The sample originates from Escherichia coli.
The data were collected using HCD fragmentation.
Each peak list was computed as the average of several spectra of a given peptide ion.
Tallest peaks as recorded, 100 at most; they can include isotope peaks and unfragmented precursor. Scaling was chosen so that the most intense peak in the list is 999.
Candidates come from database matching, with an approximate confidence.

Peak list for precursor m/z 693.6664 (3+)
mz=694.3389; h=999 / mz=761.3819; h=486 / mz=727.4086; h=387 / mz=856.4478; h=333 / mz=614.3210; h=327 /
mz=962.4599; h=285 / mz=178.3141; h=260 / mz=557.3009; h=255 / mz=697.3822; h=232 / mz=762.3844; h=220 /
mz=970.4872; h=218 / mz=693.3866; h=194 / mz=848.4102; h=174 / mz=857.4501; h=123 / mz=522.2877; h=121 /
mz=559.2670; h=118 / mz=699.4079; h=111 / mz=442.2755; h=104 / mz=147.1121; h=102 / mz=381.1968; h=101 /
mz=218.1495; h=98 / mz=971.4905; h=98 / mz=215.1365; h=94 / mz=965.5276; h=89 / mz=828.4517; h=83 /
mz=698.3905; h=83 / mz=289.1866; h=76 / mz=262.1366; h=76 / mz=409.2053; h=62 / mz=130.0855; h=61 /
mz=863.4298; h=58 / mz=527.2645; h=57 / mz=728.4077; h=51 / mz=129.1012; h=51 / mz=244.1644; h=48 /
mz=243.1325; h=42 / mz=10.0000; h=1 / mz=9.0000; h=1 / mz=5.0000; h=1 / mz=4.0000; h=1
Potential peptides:
#1 RATIDGLENM[+15.9949]NSPEM[+15.9949]VAAK	confident
Modified residues: oxidation on M10 and oxidation on M15 | Formula: C84H143N25O32S2 | Theoretical neutral mass: 2077.9772 Da | Share of listed intensity explained: 69% | Bonds covered: 12 of 18 | From protein: Small ribosomal subunit protein uS5 (rpsE, P0A7W1) | Residues: 138-156 | Organism: Escherichia coli
Identified fragments: y_1+ = 147.1121, y_2+ = 218.1495, y_3+ = 289.1866, y_7+ = 761.3819, y_7++ = 381.1968, y_8+ = 848.4102, y_9+ = 962.4599, b_4+ = 442.2755, b_5+ = 557.3009, b_6+ = 614.3210, b_7+ = 727.4086, b_8+ = 856.4478, b_9+ = 970.4872, b_10++ = 559.2670, y_1-H2O+ = 129.1012, y_1-NH3+ = 130.0855, y_7-CH4SO+ = 697.3822, a_7+ = 699.4079, a_8+ = 828.4517, int TI = 215.1365, int LE = 243.1325, y_7-CH4SO+ M+1 = 698.3905, b_7+ M+1 = 728.4077, y_7+ M+1 = 762.3844, b_8+ M+1 = 857.4501, b_9+ M+1 = 971.4905